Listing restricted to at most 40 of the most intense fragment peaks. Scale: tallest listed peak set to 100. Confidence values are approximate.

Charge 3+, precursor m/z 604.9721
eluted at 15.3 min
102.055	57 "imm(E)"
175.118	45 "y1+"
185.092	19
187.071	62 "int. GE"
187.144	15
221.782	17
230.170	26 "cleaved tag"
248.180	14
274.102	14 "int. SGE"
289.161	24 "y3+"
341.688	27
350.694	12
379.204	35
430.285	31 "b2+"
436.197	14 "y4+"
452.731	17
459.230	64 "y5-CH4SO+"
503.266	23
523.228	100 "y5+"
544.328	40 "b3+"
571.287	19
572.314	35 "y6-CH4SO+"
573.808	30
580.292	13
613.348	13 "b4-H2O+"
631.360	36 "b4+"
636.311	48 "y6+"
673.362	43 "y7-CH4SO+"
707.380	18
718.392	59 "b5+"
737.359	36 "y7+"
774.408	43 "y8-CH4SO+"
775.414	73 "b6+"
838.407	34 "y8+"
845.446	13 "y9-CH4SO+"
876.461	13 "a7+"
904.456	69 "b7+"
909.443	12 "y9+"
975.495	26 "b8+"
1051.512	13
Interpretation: [+229.1629]-TVNSSGEATTISM[+15.9949]GGR (0.99)
Molecular formula: C69[13C]4H126N21[15N]O29S; Calculated monoisotopic mass: 1811.8886 Da; Mass error: +3.2 ppm; Share of listed intensity explained: 79%; Cleavages seen: 13 of 15; Observed mass: 1811.894 Da; Order taken from the database: T1-V2

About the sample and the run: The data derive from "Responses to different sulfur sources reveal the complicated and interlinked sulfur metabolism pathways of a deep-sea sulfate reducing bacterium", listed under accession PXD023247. Taxon: Oceanidesulfovibrio marinus. Conditions of this sample: run type: fraction series; strain: CS1; material: cells. Peptides were produced with trypsin as the protease. Spectra from Q Exactive Plus, fragmentation method HCD.